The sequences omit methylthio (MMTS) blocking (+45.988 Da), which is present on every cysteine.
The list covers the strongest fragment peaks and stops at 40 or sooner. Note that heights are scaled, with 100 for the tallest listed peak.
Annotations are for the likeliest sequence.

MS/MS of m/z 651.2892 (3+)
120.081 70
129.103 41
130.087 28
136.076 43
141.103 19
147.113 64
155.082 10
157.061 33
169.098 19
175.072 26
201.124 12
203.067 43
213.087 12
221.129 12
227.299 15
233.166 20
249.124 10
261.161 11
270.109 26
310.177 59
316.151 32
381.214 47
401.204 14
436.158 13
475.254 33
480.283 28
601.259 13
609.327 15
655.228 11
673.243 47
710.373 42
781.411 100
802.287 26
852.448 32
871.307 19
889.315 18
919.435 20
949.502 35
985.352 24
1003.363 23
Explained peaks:
- y1, 147.113
- y2, 310.177
- y3, 381.214
- y4, 480.283
- y5, 609.327
- y6, 710.373
- y7, 781.411
- y8, 852.448
- y9, 949.502
- y9^2+, 475.254
- b2, 203.067
- b3, 316.151
- b6, 673.243
- b7, 802.287
- b8, 889.315
- b9, 1003.363
- y1-18, 129.103
- y1-17, 130.087
- b6-18, 655.228
- b8-18, 871.307
- b9-18, 985.352
- a2, 175.072
- internal-PA-28, 141.103
- internal-PA, 169.098
- internal-LF-28, 233.166
- internal-LF, 261.161
- internal-ATEV, 401.204
- Imm-F, 120.081
- Imm-Y, 136.076
Interpretation: SDLFADESNPAATEVAYK plus an aluminium ion in place of three protons (+23.958 Da), site not determined (prob. 90%)
Observed mass: 1950.846 Da

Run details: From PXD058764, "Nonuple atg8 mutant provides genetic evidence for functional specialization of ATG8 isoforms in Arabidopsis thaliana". Origin (species): Arabidopsis thaliana. The study tests whether the nine ATG8 isoforms of Arabidopsis thaliana have specialised functions, using a nonuple atg8 mutant complemented with single isoforms. Proximity labelling proteomics (TurboID fused to ATG8A or ATG8H, with TurboID alone as control) in seedlings under nitrogen starvation or control medium identifies isoform-specific interactors. Recorded for this sample: strain: Col-0; material: seedlings, 7-day-old; extract: streptavidin pull-down of biotinylated proteins, on-bead trypsin digest. The proteins had been digested by trypsin. The instrument in this experiment was Orbitrap Exploris 480; ions were fragmented by HCD.